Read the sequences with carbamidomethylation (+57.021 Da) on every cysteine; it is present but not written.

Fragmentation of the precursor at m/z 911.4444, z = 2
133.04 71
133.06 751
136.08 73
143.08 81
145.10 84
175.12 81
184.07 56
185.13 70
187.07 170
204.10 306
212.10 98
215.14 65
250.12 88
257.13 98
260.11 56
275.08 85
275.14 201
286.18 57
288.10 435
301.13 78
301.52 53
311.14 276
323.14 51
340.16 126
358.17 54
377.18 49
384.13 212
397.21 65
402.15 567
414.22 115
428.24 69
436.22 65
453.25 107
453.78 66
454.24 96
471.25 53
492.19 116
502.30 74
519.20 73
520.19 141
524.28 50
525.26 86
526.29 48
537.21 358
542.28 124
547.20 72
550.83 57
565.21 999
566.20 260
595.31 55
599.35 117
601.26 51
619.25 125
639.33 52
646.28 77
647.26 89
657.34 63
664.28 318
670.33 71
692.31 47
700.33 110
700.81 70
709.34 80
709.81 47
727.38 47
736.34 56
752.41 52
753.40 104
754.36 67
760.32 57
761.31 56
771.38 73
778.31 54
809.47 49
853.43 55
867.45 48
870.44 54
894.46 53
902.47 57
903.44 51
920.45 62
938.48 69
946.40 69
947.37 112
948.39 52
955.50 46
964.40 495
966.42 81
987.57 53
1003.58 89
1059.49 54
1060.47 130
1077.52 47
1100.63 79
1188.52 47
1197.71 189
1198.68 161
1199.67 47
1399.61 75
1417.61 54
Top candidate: (fo)-VCNYVNWIQQTIAAN [90%]
PTMs: formylation on the N-terminus
Error: +12.4 ppm
Bond coverage: 9 of 14
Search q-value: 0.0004
Protein: Trypsin (P00761)
Position in protein: 217-231
Fragment matches:
133.06  y1 +N
204.10  y2 +A
275.14  y3 +A
288.10  b2 +(fo)-VC
402.15  b3 +N
565.21  b4 +Y
664.28  b5 +V
778.31  b6 +N
964.40  b7 +W
187.07  y2-NH3
257.13  y3-H2O
384.13  b3-H2O
547.20  b4-H2O
760.32  b6-H2O
947.37  b7-NH3
1188.52  b9-NH3
260.11  a2
537.21  a4
143.08  internal-AA
185.13  internal-IA
215.14  internal-TI
275.08  internal-CN
286.18  internal-TIA
301.13  internal-NW
340.16  internal-QQT-H2O
358.17  internal-QQT
133.04  imm C(cam)
136.08  imm Y

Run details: The sample derives from Homo sapiens. The proteins underwent trypsin digestion. Acquisition details: instrument Q Exactive HF, fragmentation HCD.